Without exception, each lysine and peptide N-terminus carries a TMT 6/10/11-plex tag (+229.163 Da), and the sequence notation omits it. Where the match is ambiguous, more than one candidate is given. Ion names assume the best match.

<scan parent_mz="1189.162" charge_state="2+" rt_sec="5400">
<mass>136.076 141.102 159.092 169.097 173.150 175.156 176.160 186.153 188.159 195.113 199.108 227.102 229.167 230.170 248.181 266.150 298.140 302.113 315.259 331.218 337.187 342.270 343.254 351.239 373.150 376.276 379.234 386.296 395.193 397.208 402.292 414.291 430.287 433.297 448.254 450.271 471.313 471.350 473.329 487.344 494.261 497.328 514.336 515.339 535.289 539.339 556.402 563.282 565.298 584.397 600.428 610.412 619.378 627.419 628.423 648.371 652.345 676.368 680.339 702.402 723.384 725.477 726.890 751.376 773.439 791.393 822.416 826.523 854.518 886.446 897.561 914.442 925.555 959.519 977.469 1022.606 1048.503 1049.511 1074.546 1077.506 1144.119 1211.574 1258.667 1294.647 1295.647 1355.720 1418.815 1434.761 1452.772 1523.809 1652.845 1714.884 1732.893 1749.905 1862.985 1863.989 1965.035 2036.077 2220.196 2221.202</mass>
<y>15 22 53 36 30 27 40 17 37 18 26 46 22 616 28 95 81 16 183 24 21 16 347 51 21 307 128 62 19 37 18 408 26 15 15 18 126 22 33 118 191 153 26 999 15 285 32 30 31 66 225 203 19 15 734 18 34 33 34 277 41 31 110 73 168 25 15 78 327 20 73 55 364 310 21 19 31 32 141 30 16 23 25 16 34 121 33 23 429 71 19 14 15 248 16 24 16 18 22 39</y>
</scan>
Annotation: 515.339 is b(3); 628.423 is b(4); 230.170 is whole tag; 1452.772 is y(10); 414.291 is b(2); 925.555 is b(7); 343.254 is b(1); 854.518 is b(6); 959.519 is y(5); 376.276 is y(1); 539.339 is y(2); 702.402 is y(3); 1749.905 is y(13); 600.428 is a(4); 610.412 is b(4)-H2O; 494.261 is int. PPAID; 315.259 is a(1); 773.439 is y(4); 497.328 is b(3)-H2O; 1074.546 is y(6); 379.234 is int. PPAI; 1355.720 is y(9); 487.344 is a(3); 726.890 is y(10)(2+); 266.150 is int. APP; 298.140 is int. PEA; 826.523 is a(6); 897.561 is a(7); 1523.809 is y(11); 386.296 is a(2); 159.092 is imm. W; 227.102 is int. PE; 397.208 is int. PAID; 169.097 is int. AP; 680.339 is int. PPAIDW; 1418.815 is b(12); 725.477 is b(5); 563.282 is int. PEAPPA; 199.108 is int. PE-CO; 1258.667 is y(8); 1863.989 is y(14) M+1; 1434.761 is y(10)-H2O; 141.102 is int. AP-CO; 373.150 is int. DWA; 337.187 is int. APPA; 395.193 is int. PEAP; 1022.606 is b(8); 1652.845 is y(12); 195.113 is int. PP; 302.113 is int. DW; 1862.985 is y(14); 1732.893 is y(13)-NH3; 136.076 is imm. Y
Call: LATLPEAPPAIDWAYYK
Est. probability: 99%
Modified residues: only the fixed ones; Molecular formula: C109[13C]8H175N21[15N]2O29; Monoisotopic mass: 2376.3135 Da; Matched intensity: 86%; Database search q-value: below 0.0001; Taxon: Equus caballus; Precursor neutral mass: 2376.309 Da; Order not fixed by the main ion series: A10-I11

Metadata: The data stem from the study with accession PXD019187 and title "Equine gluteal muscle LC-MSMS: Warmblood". This sample is of Equus caballus origin. The sample: strain: Warmblood; material: gluteus medius muscle; mixed groups: myofibrillar myopathy and control horses in one TMT10 set; extract: RIPA buffer protein extract, tryptic peptides. Enzyme used for proteolysis: trypsin. Spectrometer: Q Exactive HF.